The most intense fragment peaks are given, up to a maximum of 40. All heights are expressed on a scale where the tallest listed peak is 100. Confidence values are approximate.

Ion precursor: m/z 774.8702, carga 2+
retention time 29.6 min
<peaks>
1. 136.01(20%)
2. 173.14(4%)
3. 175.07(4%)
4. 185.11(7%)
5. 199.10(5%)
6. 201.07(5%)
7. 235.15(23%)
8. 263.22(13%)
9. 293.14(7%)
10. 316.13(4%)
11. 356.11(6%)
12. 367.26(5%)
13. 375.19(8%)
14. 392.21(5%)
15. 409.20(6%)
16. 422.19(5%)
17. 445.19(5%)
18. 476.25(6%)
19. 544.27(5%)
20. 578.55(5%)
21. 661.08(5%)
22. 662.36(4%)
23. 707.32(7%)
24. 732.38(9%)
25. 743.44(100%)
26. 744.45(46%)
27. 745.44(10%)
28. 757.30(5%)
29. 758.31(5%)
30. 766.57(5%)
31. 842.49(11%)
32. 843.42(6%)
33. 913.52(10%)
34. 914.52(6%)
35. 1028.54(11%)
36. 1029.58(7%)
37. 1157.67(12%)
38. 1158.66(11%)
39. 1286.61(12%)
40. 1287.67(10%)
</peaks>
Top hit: VYEEDAVPGLTPCR (confidence 0.99)
Modifications: none
Monoisotopic mass: 1547.7290 Da
Precursor mass error: -2.0 ppm
Share of listed intensity explained: 74%
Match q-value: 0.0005
Organism: Mus musculus
Neutral mass: 1547.726 Da
Stretches of unproven order: V1-Y2, P8-L10, P12-C13
Peak assignments: 136.01 imm. Y, 175.07 y1, 235.15 a2, 263.22 b2, 375.19 y3, 392.21 b3, 476.25 y4, 707.32 b6, 743.44 y7, 744.45 y7 isotope, 842.49 y8, 843.42 y8 isotope, 913.52 y9, 914.52 y9 isotope, 1028.54 y10, 1029.58 y10 isotope, 1157.67 y11, 1158.66 y11 isotope, 1286.61 y12, 1287.67 y12 isotope

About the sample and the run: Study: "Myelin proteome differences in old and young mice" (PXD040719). Species of origin: Mus musculus. Sample details: strain: C57BL/6J; material: sciatic nerve myelin fraction (pooled nerves); extract: myelin isolated by sucrose gradient ultracentrifugation. The proteins were cleaved with trypsin. Fragment spectra were generated by HCD and measured on Orbitrap Fusion Lumos. Fragment masses are of low resolution, good to about 0.5 m/z.